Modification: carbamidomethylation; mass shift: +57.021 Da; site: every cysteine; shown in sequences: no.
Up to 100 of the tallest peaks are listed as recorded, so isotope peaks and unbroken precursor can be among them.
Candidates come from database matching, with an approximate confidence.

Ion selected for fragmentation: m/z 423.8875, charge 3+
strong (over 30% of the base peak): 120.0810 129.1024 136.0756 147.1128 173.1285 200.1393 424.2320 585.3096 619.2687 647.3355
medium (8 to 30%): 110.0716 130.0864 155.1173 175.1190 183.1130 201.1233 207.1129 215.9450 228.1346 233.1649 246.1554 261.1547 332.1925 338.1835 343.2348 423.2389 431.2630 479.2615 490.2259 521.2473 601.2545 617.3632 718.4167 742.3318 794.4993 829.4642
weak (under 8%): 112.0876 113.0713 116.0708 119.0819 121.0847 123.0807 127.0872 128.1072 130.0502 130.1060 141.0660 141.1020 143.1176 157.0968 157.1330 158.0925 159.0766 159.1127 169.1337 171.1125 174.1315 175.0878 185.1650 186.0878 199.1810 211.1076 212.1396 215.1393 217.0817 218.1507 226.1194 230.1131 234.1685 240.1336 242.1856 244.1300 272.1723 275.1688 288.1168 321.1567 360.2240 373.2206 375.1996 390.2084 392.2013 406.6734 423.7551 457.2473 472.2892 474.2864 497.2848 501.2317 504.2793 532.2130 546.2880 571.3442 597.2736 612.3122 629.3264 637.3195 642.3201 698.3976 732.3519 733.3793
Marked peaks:
147.1128 y1 +K
218.1507 y2 +A
275.1688 y3 +G
332.1925 y4 +G
479.2615 y5 +F
240.1336 y5(2+)
642.3201 y6 +Y
242.1856 b2 +LK
129.1024 y1-H2O
130.0864 y1-NH3
200.1393 y2-H2O
201.1233 y2-NH3
186.0878 int(GGA)
120.0810 immonium F
136.0756 immonium Y
121.0847 immonium F 13C
130.1060 y1-H2O 13C
Plausible peptides: {"LKQEEYFGGAK": "very high, 99%"}
Modifications: none | Monoisotopic mass: 1268.6401 Da | Explained intensity: 31% | Backbone bonds with an ion: 7 of 10 | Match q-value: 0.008 | Precursor neutral mass: 1268.641 Da | Residues the ladder does not order: L1-K2, Q3-E5

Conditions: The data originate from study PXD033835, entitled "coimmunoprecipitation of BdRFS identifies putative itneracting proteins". Biological source: Brachypodium distachyon. Recorded for this sample: material: leaf; health: healthy; extract: co-immunoprecipitation eluate, in-gel trypsin digest. Proteolysis: trypsin. Acquisition instrument: Q Exactive HF. Note that fragments of known charge are reported as if singly charged.